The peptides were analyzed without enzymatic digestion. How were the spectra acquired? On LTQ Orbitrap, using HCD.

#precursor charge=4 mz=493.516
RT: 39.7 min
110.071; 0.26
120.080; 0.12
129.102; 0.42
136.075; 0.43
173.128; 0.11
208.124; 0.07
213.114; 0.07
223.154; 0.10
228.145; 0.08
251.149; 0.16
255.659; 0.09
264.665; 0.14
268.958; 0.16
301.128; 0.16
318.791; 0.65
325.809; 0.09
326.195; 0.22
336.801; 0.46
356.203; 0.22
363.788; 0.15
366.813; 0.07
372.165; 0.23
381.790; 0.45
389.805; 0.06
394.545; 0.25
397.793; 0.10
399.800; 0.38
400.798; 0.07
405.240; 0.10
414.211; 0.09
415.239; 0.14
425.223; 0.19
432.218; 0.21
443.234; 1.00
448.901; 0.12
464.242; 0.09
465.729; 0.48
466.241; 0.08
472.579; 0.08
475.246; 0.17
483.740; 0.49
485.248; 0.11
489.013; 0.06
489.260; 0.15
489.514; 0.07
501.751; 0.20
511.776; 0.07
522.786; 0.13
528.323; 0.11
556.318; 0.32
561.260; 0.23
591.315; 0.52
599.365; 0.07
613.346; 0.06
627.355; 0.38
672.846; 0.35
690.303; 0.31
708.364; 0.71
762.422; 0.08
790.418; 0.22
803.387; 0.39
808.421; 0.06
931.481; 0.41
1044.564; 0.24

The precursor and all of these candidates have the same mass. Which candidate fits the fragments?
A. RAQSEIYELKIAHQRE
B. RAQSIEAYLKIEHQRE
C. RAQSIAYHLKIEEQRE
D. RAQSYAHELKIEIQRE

C = RAQSIAYHLKIEEQRE. b and y ions matched: 5 for A, 8 for B, 22 for C and 5 for D.

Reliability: very high, 99%
Fragment ions:
110.071,imm H
136.075,imm Y
213.114,b(4)-H2O++
223.154,int(HL-CO)
228.145,b(2)
251.149,int(HL)
301.128,int(YH)
356.203,b(3)
372.165,int(AYH)
394.545,y(9)+++
414.211,y(3)-H2O
415.239,a(4)
425.223,b(4)-H2O
432.218,y(3)
443.234,b(4)
448.901,y(10)+++
464.242,b(8)++
466.241,y(7)++
472.579,y(11)+++
485.248,int(IAYH)
489.013,prec-H2O++++
489.260,prec-NH3++++
489.514,prec-NH3++++ M+1
511.776,b(9)-H2O++
522.786,y(8)++
528.323,a(5)
556.318,b(5)
561.260,y(4)
591.315,y(9)++
627.355,b(6)
672.846,y(10)++
690.303,y(5)
708.364,y(11)++
762.422,a(7)
790.418,b(7)
803.387,y(6)
808.421,y(13)++
931.481,y(7)
1044.564,y(8)